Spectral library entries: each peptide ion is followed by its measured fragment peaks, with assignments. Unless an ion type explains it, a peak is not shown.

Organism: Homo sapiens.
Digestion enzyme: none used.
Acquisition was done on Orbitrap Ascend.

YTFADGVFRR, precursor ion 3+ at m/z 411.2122
120.081 25 = F immonium; 129.102 3 = int GV-CO; 136.076 58 = Y immonium; 157.097 8 = int GV; 175.119 24 = y1; 237.123 18 = a2; 265.120 3 = b2; 461.262 6 = y3-NH3; 617.353 7 = y5-NH3; 634.379 93 = y5
732.381 10 = y6-NH3; 749.402 6 = y6; 803.418 12 = y7-NH3; 820.441 24 = y7; 967.511 100 = y8; 1050.546 6 = y9-H2O; 1068.558 69 = y9
Assignment confidence: firm, 99%